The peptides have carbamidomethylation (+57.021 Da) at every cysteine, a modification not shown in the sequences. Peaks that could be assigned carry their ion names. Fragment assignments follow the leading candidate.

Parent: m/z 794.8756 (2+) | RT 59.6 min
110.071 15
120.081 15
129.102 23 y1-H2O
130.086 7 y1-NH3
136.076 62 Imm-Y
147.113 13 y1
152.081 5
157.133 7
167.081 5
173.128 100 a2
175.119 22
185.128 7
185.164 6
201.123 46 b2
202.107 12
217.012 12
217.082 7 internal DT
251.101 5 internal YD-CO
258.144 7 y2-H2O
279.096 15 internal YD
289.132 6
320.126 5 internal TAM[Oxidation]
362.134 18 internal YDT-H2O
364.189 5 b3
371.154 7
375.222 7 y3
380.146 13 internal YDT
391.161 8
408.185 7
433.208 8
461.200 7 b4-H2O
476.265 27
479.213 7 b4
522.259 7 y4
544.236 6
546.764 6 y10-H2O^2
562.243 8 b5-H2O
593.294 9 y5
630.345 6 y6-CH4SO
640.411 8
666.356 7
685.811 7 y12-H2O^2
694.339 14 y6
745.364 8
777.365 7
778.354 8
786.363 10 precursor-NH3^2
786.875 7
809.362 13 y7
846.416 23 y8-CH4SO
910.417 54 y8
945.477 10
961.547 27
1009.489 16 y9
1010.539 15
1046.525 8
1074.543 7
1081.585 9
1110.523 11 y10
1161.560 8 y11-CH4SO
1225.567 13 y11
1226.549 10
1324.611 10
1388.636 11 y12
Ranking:
* SIYDTVTDTAM[Oxidation]VEK (confidence 99%)
Modified residues: oxidation on M11
Formula: C67H109N15O27S
Calculated monoisotopic mass: 1587.7338 Da
Bonds covered: 11 of 13
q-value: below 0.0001
Taxon: Mus musculus
Measured neutral mass: 1587.737 Da
Order not fixed by the main ion series: S1-I2, V12-E13

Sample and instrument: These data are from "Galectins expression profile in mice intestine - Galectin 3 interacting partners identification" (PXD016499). Sample from Mus musculus. Sample conditions: strain: C57BL/6; material: jejunum enterocytes. Protease used: trypsin. Fragment ions were generated by HCD.